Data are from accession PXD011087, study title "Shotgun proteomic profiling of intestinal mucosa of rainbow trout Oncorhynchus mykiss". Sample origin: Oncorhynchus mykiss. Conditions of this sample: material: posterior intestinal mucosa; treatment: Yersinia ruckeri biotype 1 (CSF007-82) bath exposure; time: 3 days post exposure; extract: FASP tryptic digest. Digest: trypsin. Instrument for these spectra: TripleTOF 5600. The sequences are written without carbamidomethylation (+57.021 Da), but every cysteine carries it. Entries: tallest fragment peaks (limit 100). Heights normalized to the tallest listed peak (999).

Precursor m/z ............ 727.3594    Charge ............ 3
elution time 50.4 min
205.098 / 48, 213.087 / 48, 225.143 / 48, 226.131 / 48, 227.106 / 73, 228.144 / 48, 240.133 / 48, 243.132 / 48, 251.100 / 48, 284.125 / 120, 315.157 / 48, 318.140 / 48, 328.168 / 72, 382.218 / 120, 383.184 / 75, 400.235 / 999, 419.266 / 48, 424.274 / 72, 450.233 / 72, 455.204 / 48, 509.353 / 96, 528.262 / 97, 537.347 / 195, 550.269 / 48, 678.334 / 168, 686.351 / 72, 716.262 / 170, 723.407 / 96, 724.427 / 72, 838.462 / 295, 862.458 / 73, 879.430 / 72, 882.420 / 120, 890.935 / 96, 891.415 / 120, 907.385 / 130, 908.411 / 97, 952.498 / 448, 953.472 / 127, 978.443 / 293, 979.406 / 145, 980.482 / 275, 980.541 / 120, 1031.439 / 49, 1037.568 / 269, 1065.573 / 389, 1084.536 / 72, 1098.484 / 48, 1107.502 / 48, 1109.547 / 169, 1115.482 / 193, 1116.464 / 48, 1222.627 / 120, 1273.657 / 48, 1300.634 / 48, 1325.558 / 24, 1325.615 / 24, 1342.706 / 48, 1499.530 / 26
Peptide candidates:
  RAPVIWDNIHANDYDPQR	secure, 99%
Elemental formula: C96H142N30O29
Calculated monoisotopic mass: 2179.0559 Da
Mass error: +0.2 ppm
Observed mass: 2179.056 Da
Residues whose order the peaks leave open: R1-A2, P3-V4, W6-D7, N12-D15, P16-R18
Matched peaks:
| m/z | ion |
|---|---|
| 400.24 | y3 |
| 952.50 | b8 |
| 1065.57 | b9 |
| 838.46 | b7 |
| 978.44 | y8 |
| 537.35 | b5 |
| 1115.48 | y9 |
| 907.39 | y7 |
| 382.22 | y3-H2O |
| 882.42 | b15-NH3++ |
| 509.35 | a5 |
| 890.94 | b15++ |
| 424.27 | b4 |
| 213.09 | int DP |
| 228.14 | b2 |
| 1273.66 | b11 |